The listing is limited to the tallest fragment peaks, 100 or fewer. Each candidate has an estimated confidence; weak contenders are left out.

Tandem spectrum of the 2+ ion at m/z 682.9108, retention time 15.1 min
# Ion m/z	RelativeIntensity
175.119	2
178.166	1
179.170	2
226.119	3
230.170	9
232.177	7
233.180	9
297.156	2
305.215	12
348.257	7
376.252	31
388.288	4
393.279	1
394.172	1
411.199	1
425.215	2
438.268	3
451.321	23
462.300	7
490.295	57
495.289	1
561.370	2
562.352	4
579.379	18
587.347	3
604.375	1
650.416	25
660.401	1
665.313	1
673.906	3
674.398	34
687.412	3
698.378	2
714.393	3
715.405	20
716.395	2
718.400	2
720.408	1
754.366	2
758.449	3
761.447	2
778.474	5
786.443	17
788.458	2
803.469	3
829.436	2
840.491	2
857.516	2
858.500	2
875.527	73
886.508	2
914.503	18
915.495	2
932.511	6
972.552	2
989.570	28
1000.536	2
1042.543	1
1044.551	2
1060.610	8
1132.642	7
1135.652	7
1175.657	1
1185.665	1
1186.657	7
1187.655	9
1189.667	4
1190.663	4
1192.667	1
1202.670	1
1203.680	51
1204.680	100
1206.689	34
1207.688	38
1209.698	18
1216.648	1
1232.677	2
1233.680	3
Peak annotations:
- 451.32: y1
- 579.38: y2
- 650.42: y3
- 778.47: y4
- 875.53: y5
- 438.27: y5++
- 989.57: y6
- 495.29: y6++
- 376.25: b1
- 490.30: b2
- 587.35: b3
- 715.41: b4
- 786.44: b5
- 914.50: b6
- 561.37: y2-H2O
- 562.35: y2-NH3
- 761.45: y4-NH3
- 858.50: y5-NH3
- 972.55: y6-NH3
- 698.38: b4-NH3
- 348.26: a1
- 462.30: a2
- 687.41: a4
- 758.45: a5
- 886.51: a6
- 673.91: precursor-H2O++
- 674.40: precursor-NH3++
- 226.12: PQ internal
- 297.16: PQA internal
- 411.20: NPQA internal
- 425.22: PQAQ internal
- 305.22: whole tag
Sequence: [TMTpro]-ANPQAQK[TMTpro] (very high)
PTMs: a TMTpro tag on the N-terminus and a TMTpro tag on K7
Error: +0.1 ppm
Protein: Isoform 3 of Serine/threonine-protein phosphatase 2A 56 kDa regulatory subunit gamma isoform (Ppp2r5c, Q60996-3)
Order taken from the database: none

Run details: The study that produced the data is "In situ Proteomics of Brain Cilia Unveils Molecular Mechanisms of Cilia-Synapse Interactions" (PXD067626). The material is from Mus musculus. Digested with trypsin. Spectra were acquired by HCD fragmentation.